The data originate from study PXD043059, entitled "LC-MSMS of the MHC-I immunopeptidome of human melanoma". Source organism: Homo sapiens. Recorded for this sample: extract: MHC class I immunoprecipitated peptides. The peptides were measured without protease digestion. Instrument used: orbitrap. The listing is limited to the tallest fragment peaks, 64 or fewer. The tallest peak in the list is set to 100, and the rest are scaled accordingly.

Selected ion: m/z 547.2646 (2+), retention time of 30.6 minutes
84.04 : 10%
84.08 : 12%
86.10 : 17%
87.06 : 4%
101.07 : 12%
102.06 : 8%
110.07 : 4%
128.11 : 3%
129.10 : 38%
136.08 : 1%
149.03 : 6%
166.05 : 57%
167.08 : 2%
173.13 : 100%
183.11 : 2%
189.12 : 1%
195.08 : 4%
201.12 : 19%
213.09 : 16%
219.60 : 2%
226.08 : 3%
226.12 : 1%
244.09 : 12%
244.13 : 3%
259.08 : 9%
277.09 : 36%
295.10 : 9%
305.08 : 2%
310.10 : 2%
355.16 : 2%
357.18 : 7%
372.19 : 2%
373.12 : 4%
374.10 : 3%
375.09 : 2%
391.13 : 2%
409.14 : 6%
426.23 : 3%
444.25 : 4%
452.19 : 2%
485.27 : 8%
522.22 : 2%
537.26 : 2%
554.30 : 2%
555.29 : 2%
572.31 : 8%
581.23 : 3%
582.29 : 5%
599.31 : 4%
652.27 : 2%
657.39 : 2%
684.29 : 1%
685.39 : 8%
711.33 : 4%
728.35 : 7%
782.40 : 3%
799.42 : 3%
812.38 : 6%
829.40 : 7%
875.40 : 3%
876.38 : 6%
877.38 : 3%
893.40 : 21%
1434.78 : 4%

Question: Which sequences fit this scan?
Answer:
#1 TVKDQLNEM[Oxidation]	firm

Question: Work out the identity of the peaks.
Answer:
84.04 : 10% immonium E-H2O
84.08 : 12% immonium K-NH3
86.10 : 17% immonium L/I
87.06 : 4% immonium N
101.07 : 12% immonium Q
102.06 : 8% immonium E
110.07 : 4% ?
128.11 : 3% ?
129.10 : 38% ?
136.08 : 1% ?
149.03 : 6% ?
166.05 : 57% y1
167.08 : 2% ?
173.13 : 100% a2
183.11 : 2% b2-H2O
189.12 : 1% ?
195.08 : 4% ?
201.12 : 19% b2
213.09 : 16% ?
219.60 : 2% ?
226.08 : 3% ?
226.12 : 1% ?
244.09 : 12% int. DQ
244.13 : 3% int. KD
259.08 : 9% ?
277.09 : 36% y2-H2O
295.10 : 9% y2
305.08 : 2% ?
310.10 : 2% ?
355.16 : 2% ?
357.18 : 7% int. DQL
372.19 : 2% int. KDQ
373.12 : 4% ?
374.10 : 3% ?
375.09 : 2% ?
391.13 : 2% y3-H2O
409.14 : 6% y3
426.23 : 3% b4-H2O
444.25 : 4% b4
452.19 : 2% ?
485.27 : 8% int. KDQL
522.22 : 2% y4
537.26 : 2% ?
554.30 : 2% b5-H2O
555.29 : 2% b5-NH3
572.31 : 8% b5
581.23 : 3% ?
582.29 : 5% ?
599.31 : 4% ?
652.27 : 2% ?
657.39 : 2% a6
684.29 : 1% ?
685.39 : 8% b6
711.33 : 4% ?
728.35 : 7% ?
782.40 : 3% b7-NH3
799.42 : 3% b7
812.38 : 6% ?
829.40 : 7% ?
875.40 : 3% y7-H2O
876.38 : 6% y7-NH3
877.38 : 3% ?
893.40 : 21% y7
1434.78 : 4% ?

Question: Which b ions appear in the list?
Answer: b2, b4, b5, b6 and b7.

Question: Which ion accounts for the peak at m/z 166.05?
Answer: m/z 166.05 is assigned as y1, that is, the last residue (M), charge 1+.

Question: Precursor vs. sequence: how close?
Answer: From the calculated m/z, 547.2633, an error of +2.3 ppm follows.